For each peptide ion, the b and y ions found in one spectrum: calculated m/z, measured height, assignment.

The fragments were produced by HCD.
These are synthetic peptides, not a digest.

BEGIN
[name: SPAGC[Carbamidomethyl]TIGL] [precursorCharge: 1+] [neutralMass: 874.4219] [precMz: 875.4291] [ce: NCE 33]
Mass        rel_int (%) Annotation
185.09      31.8        b_2
256.13      45.5        b_3
313.15      89.4        b_4
473.18      75.8        b_5
574.23      100.0       b_6
687.31      86.4        b_7
END

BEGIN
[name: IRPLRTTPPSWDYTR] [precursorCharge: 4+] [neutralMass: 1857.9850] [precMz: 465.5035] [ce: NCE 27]
Mass        rel_int (%) Annotation
175.12      6.0         y_1
220.12      4.0         y_3^2+
270.19      3.0         b_2
276.17      15.0        y_2
277.63      3.0         y_4^2+
280.18      2.0         b_7^3+
370.67      4.0         y_5^2+
373.89      3.0         b_10^3+
419.77      67.0        b_7^2+
439.23      50.0        y_3
468.29      3.0         b_8^2+
516.82      1.0         b_9^2+
554.26      76.0        y_4
560.34      100.0       b_10^2+
653.37      11.0        b_11^2+
710.89      11.0        b_12^2+
740.34      14.0        y_5
827.37      6.0         y_6
END

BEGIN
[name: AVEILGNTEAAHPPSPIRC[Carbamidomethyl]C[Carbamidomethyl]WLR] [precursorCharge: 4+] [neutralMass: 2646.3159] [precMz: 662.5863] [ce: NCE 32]
Mass        rel_int (%) Annotation
171.11      28.0        b_2
175.12      6.0         y_1
300.16      26.0        b_3
413.24      8.0         b_4
481.24      2.0         y_11^3+
526.32      1.0         b_5
526.93      2.0         y_12^3+
574.29      4.0         y_14^3+
617.30      3.0         y_15^3+
650.99      6.0         y_16^3+
672.84      8.0         y_10^2+
689.00      9.0         y_17^3+
697.39      7.0         b_7
708.01      41.0        y_18^3+
721.36      100.0       y_11^2+
745.70      27.0        y_19^3+
783.40      4.0         y_20^3+
789.89      30.0        y_12^2+
825.41      19.0        y_13^2+
826.41      5.0         y_21^3+
860.93      31.0        y_14^2+
925.45      19.0        y_15^2+
975.97      15.0        y_16^2+
1033.00     6.0         y_17^2+
1061.51     23.0        y_18^2+
1118.05     10.0        y_19^2+
END

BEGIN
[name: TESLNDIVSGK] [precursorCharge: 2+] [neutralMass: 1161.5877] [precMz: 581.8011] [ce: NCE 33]
Mass        rel_int (%) Annotation
147.11      6.0         y_1
204.13      13.0        y_2
231.10      78.0        b_2
291.17      56.0        y_3
318.13      18.0        b_3
390.23      41.0        y_4
503.32      16.0        y_5
618.35      18.0        y_6
660.28      2.0         b_6
732.39      49.0        y_7
845.47      20.0        y_8
932.50      100.0       y_9
1061.55     5.0         y_10
END

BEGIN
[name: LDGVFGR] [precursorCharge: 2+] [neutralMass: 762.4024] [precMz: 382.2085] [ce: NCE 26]
Mass        rel_int (%) Annotation
175.12      4.0         y_1
229.12      22.0        b_2
232.14      6.0         y_2
286.14      11.0        b_3
379.21      47.0        y_3
478.28      6.0         y_4
535.30      100.0       y_5
650.33      78.0        y_6
END

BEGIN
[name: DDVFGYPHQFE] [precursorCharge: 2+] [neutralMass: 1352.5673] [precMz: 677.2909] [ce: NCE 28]
Mass        rel_int (%) Annotation
148.06      8.0         y_1
231.06      50.0        b_2
295.13      3.0         y_2
330.13      77.0        b_3
423.19      9.0         y_3
477.20      5.0         b_4
512.73      12.0        y_8^2+
534.22      8.0         b_5
560.25      19.0        y_4
657.30      100.0       y_5
697.28      3.0         b_6
820.36      16.0        y_6
877.38      72.0        y_7
1024.45     66.0        y_8
1059.45     1.0         b_9
1123.52     3.0         y_9
END

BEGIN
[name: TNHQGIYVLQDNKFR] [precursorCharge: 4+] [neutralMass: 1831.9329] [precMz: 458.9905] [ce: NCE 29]
Mass        rel_int (%) Annotation
175.12      7.0         y_1
269.62      3.0         b_5^2+
282.67      9.0         y_4^2+
322.19      9.0         y_2
326.16      3.0         b_6^2+
340.18      1.0         y_5^2+
353.16      6.0         b_3
404.21      23.0        y_6^2+
450.28      4.0         y_3
460.75      100.0       y_7^2+
481.22      5.0         b_4
510.29      56.0        y_8^2+
538.24      41.0        b_5
539.95      4.0         y_13^3+
564.33      14.0        y_4
577.97      1.0         y_14^3+
591.82      64.0        y_9^2+
648.36      1.0         y_10^2+
651.32      25.0        b_6
676.87      1.0         y_11^2+
679.35      36.0        y_5
807.41      41.0        y_6
809.43      3.0         y_13^2+
814.38      8.0         b_7
920.49      37.0        y_7
1019.56     3.0         y_8
END

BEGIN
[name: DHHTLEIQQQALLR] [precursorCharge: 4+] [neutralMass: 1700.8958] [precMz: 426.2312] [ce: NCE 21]
Mass        rel_int (%) Annotation
175.12      9.0         y_1
201.15      6.0         y_3^2+
236.67      2.0         y_4^2+
253.09      1.0         b_2
288.20      38.0        y_2
302.65      2.0         b_5^2+
325.49      13.0        b_8^3+
364.72      2.0         y_6^2+
367.17      15.0        b_6^2+
368.18      28.0        b_9^3+
401.29      73.0        y_3
410.87      12.0        b_10^3+
423.71      51.0        b_7^2+
434.55      6.0         b_11^3+
472.32      100.0       y_4
487.74      70.0        b_8^2+
491.20      3.0         b_4
551.77      35.0        b_9^2+
600.38      27.0        y_5
604.28      3.0         b_5
615.80      12.0        b_10^2+
651.32      6.0         b_11^2+
728.44      4.0         y_6
733.33      26.0        b_6
846.41      13.0        b_7
974.47      6.0         b_8
END

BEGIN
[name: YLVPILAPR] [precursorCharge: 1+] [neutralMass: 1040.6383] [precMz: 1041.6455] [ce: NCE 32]
Mass        rel_int (%) Annotation
175.12      26.0        y_1
272.17      100.0       y_2
277.15      100.0       b_2
343.21      42.5        y_3
376.22      43.8        b_3
456.29      28.8        y_4
473.28      41.1        b_4
586.36      28.8        b_5
666.43      82.2        y_6
699.44      34.3        b_6
765.50      12.3        y_7
770.48      32.9        b_7
END

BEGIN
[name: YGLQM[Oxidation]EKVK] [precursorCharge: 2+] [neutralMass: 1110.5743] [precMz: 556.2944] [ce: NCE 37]
Mass        rel_int (%) Annotation
147.11      65.0        y_1
221.09      100.0       b_2
246.18      38.0        y_2
334.18      24.0        b_3
374.28      31.0        y_3
389.71      10.0        y_6^2+
446.25      13.0        y_7^2+
474.76      41.0        y_8^2+
503.32      32.0        y_4
650.35      61.0        y_5
778.41      50.0        y_6
891.50      13.0        y_7
948.52      62.0        y_8
END

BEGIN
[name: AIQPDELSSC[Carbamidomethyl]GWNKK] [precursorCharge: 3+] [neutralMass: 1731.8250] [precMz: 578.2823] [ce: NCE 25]
Mass        rel_int (%) Annotation
147.11      2.0         y_1
185.13      15.0        b_2
313.19      10.0        b_3
440.21      2.0         y_7^2+
483.73      4.0         y_8^2+
540.27      4.0         y_9^2+
604.79      4.0         y_10^2+
632.35      2.0         y_5
662.30      5.0         y_11^2+
710.83      100.0       y_12^2+
774.86      21.0        y_13^2+
792.38      1.0         y_6
879.41      2.0         y_7
966.45      4.0         y_8
1079.53     1.0         y_9
1208.57     1.0         y_10
END

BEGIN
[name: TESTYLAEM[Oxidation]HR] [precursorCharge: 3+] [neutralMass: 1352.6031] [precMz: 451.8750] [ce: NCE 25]
Mass        rel_int (%) Annotation
175.12      5.0         y_1
230.11      2.0         y_3^2+
231.10      38.0        b_2
294.63      2.0         y_4^2+
312.18      5.0         y_2
318.13      3.0         b_3
330.15      7.0         y_5^2+
386.69      11.0        y_6^2+
459.21      9.0         y_3
468.22      24.0        y_7^2+
518.75      13.0        y_8^2+
562.26      100.0       y_9^2+
582.24      2.0         b_5
588.26      18.0        y_4
590.25      1.0         b_10^2+
626.78      14.0        y_10^2+
659.29      40.0        y_5
772.38      16.0        y_6
935.44      7.0         y_7
END

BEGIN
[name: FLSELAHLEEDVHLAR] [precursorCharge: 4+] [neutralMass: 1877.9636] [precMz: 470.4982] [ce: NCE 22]
Mass        rel_int (%) Annotation
248.65      2.0         y_4^2+
261.16      9.0         b_2
298.19      9.0         y_5^2+
359.24      2.0         y_3
468.25      3.0         y_12^3+
511.27      2.0         y_13^3+
540.28      100.0       y_14^3+
541.29      14.0        y_9^2+
577.97      15.0        y_15^3+
609.81      3.0         y_10^2+
645.33      2.0         y_11^2+
701.88      3.0         y_12^2+
END